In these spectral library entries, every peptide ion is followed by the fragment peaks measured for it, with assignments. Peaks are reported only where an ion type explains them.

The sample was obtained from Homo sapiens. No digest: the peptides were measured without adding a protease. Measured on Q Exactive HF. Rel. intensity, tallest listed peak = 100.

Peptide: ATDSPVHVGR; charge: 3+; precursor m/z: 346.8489
productMz 72.082 | h 40 | ion imm V
productMz 74.061 | h 24 | ion imm T
productMz 110.072 | h 64 | ion imm H
productMz 145.097 | h 32 | ion a2
productMz 169.133 | h 21 | ion int(PV-CO)
productMz 173.093 | h 12 | ion b2
productMz 175.119 | h 13 | ion y1
productMz 185.092 | h 4 | ion int(SP)
productMz 197.128 | h 7 | ion int(PV)
productMz 217.082 | h 18 | ion int(TD)
productMz 232.140 | h 17 | ion y2
productMz 234.637 | h 34 | ion y4^2
productMz 237.134 | h 8 | ion int(VH)
productMz 284.172 | h 7 | ion y5^2
productMz 331.209 | h 26 | ion y3
productMz 332.698 | h 49 | ion y6^2
productMz 367.208 | h 5 | ion y7-H2O^2
productMz 468.267 | h 100 | ion y4
productMz 567.336 | h 37 | ion y5
productMz 664.389 | h 63 | ion y6
productMz 751.418 | h 33 | ion y7
Confidence in the match: almost certain, 99%

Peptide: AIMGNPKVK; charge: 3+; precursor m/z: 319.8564
productMz 72.082 | h 10 | ion imm V
productMz 84.081 | h 11 | ion imm K-NH3
productMz 86.097 | h 100 | ion imm L/I
productMz 87.056 | h 10 | ion imm N
productMz 104.053 | h 52 | ion imm M
productMz 129.103 | h 22 | ion y1-H2O
productMz 130.087 | h 4 | ion y1-NH3
productMz 147.113 | h 9 | ion y1
productMz 157.134 | h 75 | ion a2
productMz 161.074 | h 4 | ion int(MG-CO)
productMz 172.072 | h 3 | ion int(GN)
productMz 185.129 | h 7 | ion b2
productMz 189.069 | h 10 | ion int(MG)
productMz 226.155 | h 38 | ion int(PK)
productMz 246.182 | h 11 | ion y2
productMz 325.223 | h 10 | ion int(PKV)
productMz 378.710 | h 3 | ion y7-NH3^2
productMz 397.218 | h 3 | ion b8-H2O^2
productMz 471.328 | h 38 | ion y4
productMz 585.369 | h 3 | ion y5
productMz 625.364 | h 6 | ion y6-NH3
productMz 642.394 | h 43 | ion y6
productMz 773.433 | h 9 | ion y7
Confidence in the match: almost certain, 99%

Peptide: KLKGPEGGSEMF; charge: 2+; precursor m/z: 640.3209
productMz 102.056 | h 2 | ion imm E
productMz 104.054 | h 20 | ion imm M
productMz 120.081 | h 16 | ion imm F
productMz 166.087 | h 22 | ion y1
productMz 242.186 | h 4 | ion b2
productMz 297.127 | h 14 | ion y2
productMz 370.282 | h 3 | ion b3
productMz 557.783 | h 3 | ion b11^2
productMz 653.398 | h 4 | ion b6
productMz 767.441 | h 3 | ion b8
productMz 854.471 | h 4 | ion b9
productMz 965.503 | h 13 | ion b10-H2O
productMz 983.517 | h 100 | ion b10
productMz 1114.553 | h 26 | ion b11
productMz 1279.639 | h 19 | ion p
Confidence in the match: almost certain, 99%